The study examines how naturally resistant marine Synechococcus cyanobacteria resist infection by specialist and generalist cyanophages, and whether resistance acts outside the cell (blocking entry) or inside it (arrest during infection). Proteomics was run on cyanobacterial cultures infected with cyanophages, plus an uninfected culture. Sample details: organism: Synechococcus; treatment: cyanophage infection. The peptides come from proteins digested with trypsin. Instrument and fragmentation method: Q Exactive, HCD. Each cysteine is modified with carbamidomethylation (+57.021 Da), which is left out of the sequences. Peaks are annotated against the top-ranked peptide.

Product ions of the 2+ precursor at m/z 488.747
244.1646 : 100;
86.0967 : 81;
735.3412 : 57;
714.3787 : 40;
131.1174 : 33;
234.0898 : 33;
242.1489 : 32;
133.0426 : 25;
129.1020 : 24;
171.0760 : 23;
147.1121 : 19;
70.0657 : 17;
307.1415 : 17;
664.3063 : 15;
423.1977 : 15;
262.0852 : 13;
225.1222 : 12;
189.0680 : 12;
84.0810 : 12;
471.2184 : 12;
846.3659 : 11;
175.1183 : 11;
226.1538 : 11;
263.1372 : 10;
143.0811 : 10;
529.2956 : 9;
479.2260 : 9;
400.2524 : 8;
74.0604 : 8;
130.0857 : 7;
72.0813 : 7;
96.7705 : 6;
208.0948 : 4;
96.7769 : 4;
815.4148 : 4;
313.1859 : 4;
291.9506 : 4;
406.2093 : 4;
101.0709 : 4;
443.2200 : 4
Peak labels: [(147.1121, "y1 +K"), (307.1415, "y2 +C"), (406.2093, "y3 +V"), (664.3063, "y6 +SNG"), (735.3412, "y7 +A"), (242.1489, "b2 +LQ"), (313.1859, "b3 +A"), (129.1020, "y1-18"), (130.0857, "y1-17"), (846.3659, "y8-17"), (423.1977, "y8-18^2"), (225.1222, "b2-17"), (72.0813, "immonium V"), (84.0810, "immonium K-17"), (86.0967, "immonium L/I"), (101.0709, "immonium Q"), (133.0426, "immonium C(cam)")]
Proposed peptides:
1. LQASNGVCK (almost certain, 99%)
Mods: only the fixed ones; Formula: C39H69N13O14S; Monoisotopic mass: 975.4808 Da; Bond coverage: 5 of 8; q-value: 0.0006; Observed mass: 975.479 Da; Residues whose order the peaks leave open: L1-Q2, S4-G6